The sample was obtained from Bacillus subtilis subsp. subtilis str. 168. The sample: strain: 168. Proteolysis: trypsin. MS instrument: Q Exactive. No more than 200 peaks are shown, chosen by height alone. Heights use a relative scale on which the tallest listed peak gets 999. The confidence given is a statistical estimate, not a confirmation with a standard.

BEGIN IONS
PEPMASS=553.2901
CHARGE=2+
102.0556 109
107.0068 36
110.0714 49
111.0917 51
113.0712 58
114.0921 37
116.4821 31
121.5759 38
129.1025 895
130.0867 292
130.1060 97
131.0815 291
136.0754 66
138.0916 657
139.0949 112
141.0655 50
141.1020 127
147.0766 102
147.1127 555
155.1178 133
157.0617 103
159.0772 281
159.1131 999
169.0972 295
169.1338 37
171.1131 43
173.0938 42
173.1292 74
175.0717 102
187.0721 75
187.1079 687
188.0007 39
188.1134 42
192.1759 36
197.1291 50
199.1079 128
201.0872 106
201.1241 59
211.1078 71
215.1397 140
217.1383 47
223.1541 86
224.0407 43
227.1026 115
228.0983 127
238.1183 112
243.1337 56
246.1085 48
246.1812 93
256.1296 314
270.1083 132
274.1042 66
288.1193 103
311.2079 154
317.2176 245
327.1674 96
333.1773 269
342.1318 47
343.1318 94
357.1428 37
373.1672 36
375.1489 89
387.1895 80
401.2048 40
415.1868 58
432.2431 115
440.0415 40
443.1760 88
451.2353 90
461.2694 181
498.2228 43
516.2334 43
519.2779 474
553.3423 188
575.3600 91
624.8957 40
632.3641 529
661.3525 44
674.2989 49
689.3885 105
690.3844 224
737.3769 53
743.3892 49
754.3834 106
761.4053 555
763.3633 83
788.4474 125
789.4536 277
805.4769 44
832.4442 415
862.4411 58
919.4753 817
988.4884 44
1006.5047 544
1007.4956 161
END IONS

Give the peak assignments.
147.1127 [y1]; 246.1812 [y2]; 317.2176 [y3]; 432.2431 [y4]; 519.2779 [y5]; 632.3641 [y6]; 761.4053 [y7]; 832.4442 [y8]; 919.4753 [y9]; 1006.5047 [y10]; 187.1079 [b2]; 129.1025 [y1-H2O]; 130.0867 [y1-NH3]; 743.3892 [y7-H2O]; 451.2353 [y9-H2O++]; 988.4884 [y10-H2O]; 169.0972 [b2-H2O]; 256.1296 [b3-H2O]; 327.1674 [b4-H2O]; 159.1131 [a2]; 131.0815 [internal-SA-CO]; 141.0655 [internal-SA-H2O]; 147.0766 [internal-SS-CO]; 157.0617 [internal-SS-H2O]; 159.0772 [internal-SA]; 171.1131 [internal-AV]; 173.0938 [internal-AE-CO]; 173.1292 [internal-LS-CO]; 175.0717 [internal-SS]; 187.0721 [internal-DA]; 201.0872 [internal-AE]; 201.1241 [internal-LS]; 215.1397 [internal-EL-CO]; 228.0983 [internal-SSA-H2O]; 243.1337 [internal-EL]; 246.1085 [internal-SSA]; 270.1083 [internal-SAE-H2O]; 274.1042 [internal-SDA]; 288.1193 [internal-SAE]; 375.1489 [internal-SSAE]; 387.1895 [internal-LSDA]; 401.2048 [internal-SAEL]; 102.0556 [imm. E]; 130.1060 [y1-H2O iso1]; 188.1134 [b2 iso1]

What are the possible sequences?
  VSSAELSDAVK - confident

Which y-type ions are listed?
y1, y2, y3, y4, y5, y6, y7, y8, y9 and y10.

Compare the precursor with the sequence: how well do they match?
The error is -0.6 ppm, given a calculated m/z of 553.2904.

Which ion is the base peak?
Identity of m/z 159.1131: a2 - the first 2 residues (VS), charge 1+, minus CO.

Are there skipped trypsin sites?
No missed sites.